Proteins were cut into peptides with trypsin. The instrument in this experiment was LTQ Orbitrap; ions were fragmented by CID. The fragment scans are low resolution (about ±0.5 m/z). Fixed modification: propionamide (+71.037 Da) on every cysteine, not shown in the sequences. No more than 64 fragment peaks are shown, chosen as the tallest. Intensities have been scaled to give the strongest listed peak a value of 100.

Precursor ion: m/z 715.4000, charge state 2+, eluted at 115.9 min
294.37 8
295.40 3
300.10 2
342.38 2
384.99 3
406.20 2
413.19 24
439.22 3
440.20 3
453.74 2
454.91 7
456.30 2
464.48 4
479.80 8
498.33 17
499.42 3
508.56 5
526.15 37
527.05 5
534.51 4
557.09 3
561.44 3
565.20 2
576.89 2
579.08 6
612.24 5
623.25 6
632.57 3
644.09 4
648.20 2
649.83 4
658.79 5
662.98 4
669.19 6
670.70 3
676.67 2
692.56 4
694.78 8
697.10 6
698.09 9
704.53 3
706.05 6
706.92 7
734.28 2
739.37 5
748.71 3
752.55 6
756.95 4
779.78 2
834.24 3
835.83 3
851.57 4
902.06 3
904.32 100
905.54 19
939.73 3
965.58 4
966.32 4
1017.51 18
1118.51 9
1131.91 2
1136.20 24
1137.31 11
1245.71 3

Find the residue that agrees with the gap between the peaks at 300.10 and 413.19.
The match is leucine or isoleucine (L/I): gap 113.09, residue mass 113.08.

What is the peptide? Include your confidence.
LADIIPIDDAVKF
Reliability: very high

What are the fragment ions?
ion	m/z
b3	300.10
b4	413.19
a5	498.33
b5	526.15
b5 isotope	527.05
y5	579.08
y8	904.32
b9	966.32
y9	1017.51
b11-H2O	1118.51

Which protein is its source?
Pyruvate:ferredoxin oxidoreductase (nifJ, A0A4P9C5U9), residues 568 to 580.